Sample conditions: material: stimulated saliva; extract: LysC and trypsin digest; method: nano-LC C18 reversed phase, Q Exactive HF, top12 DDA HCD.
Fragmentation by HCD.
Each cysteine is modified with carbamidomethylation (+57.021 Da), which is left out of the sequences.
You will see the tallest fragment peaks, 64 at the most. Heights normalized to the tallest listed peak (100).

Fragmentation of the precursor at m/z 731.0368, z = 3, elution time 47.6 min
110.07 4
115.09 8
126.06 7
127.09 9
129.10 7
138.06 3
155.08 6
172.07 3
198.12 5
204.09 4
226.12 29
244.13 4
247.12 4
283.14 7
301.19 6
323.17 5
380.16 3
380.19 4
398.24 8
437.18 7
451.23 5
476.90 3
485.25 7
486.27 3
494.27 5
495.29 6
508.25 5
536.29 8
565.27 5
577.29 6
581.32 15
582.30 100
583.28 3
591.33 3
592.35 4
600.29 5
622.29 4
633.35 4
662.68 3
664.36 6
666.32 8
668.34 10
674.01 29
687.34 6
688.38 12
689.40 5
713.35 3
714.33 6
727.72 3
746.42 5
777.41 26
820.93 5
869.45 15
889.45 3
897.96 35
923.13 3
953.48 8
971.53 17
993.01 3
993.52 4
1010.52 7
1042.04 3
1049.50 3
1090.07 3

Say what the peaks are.
301.19: y_3
398.24: y_4
495.29: y_5
592.35: y_6
689.40: y_7
746.42: y_8
971.53: y_10
486.27: y_10^2
664.36: y_14^2
777.41: y_16^2
820.93: y_17^2
869.45: y_18^2
897.96: y_19^2
1010.52: y_21^2
674.01: y_21^3
172.07: b_2
129.10: y_1-18
889.45: y_19-17^2
953.48: y_20-17^2
380.16: b_4-17
437.18: b_5-17
283.14: int(PQG)
380.19: int(PQGP)
583.28: int(PQ[Deamidated]GGNK)

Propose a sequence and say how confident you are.
GNPQGPSPQ[Deamidated]GGNKPQGPPPPPGK
Assignment confidence: probable
Could also be: GNPQGPSPQGGN[Deamidated]KPQGPPPPPGK, outside chance
The peaks do not settle the modification site.